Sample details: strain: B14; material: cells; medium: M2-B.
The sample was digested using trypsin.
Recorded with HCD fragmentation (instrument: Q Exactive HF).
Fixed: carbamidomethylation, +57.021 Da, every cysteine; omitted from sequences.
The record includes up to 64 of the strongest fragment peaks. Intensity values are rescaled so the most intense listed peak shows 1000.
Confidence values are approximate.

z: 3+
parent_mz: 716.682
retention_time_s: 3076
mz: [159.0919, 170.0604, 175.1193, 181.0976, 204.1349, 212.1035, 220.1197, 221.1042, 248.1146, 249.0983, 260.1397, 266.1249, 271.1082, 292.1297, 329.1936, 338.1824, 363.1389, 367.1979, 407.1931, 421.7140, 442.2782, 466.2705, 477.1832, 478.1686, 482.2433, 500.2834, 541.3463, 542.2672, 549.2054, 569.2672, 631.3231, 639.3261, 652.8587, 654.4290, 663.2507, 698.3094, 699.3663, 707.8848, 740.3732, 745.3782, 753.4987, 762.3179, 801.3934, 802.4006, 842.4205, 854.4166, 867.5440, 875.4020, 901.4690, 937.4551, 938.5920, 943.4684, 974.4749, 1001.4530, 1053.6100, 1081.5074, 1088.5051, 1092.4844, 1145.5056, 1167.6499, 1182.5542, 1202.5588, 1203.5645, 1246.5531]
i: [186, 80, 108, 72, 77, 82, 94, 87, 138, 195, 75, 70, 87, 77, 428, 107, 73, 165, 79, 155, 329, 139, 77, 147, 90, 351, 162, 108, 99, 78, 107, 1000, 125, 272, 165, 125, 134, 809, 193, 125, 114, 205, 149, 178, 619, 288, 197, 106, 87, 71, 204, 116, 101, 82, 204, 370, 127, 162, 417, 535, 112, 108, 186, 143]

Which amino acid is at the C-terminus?
Lysine (K)

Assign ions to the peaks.
m/z 204.1349: y2
m/z 500.2834: y5
m/z 631.3231: y6
m/z 842.4205: y8
m/z 421.7140: y8(2+)
m/z 943.4684: y9
m/z 292.1297: b2
m/z 1092.4844: b9

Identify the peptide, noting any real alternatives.
YQEEKVDAELTPNMPQAGK, probability 99%

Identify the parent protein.
Peptidase, M16 family (PBR_0432, D8DUF2), residues 492 to 510.